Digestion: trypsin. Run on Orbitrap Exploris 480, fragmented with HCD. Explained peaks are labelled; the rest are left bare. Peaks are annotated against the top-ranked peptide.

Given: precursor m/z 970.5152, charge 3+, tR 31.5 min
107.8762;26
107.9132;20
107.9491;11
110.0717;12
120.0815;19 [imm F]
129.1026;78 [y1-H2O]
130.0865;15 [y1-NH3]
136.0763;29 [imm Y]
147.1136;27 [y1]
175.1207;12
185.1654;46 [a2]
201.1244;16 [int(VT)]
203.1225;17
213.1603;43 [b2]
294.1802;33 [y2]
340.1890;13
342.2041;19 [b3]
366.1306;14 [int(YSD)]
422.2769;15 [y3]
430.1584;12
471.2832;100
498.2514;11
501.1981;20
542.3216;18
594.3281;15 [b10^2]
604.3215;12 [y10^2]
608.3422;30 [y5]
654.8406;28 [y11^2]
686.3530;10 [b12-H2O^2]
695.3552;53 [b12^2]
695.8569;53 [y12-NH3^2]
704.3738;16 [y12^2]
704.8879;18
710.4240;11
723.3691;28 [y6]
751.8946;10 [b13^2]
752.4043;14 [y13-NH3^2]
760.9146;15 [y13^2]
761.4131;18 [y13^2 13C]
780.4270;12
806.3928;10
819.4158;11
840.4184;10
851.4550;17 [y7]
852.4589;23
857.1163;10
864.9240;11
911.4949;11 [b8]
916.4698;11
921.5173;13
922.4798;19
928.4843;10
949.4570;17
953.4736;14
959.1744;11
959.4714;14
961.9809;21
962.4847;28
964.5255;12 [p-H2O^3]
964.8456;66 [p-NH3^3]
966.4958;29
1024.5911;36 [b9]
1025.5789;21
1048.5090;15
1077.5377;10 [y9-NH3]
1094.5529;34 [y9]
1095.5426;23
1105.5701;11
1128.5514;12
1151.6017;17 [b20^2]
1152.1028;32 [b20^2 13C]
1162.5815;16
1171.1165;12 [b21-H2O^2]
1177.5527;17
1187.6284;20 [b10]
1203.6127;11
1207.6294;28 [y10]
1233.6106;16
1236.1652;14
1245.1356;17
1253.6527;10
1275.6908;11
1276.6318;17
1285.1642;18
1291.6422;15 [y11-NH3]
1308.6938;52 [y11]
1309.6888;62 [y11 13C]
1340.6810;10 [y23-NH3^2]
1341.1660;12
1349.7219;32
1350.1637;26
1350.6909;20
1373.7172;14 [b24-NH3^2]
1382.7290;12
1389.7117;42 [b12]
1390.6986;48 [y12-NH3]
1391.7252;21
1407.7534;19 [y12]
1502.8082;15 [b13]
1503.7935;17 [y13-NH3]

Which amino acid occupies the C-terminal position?
That is lysine (K).

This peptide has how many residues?
Number of residues: 25.

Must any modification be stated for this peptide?
No, nothing to report.

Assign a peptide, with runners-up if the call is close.
IVEVENRALYSDIVTLENKDGEKFK (99%)

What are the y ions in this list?
y1, y2, y3, y5, y6, y7, y9, y10, y11, y12 and y13.

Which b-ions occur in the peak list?
b2, b3, b8, b9, b10, b12, b13 and b20.

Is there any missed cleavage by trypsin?
The missed-cleavage count is 3, with no cut after R7, K19 and K23.

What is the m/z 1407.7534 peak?
The ion y12 accounts for m/z 1407.7534: the last 12 residues (VTLENKDGEKFK), charge 1+.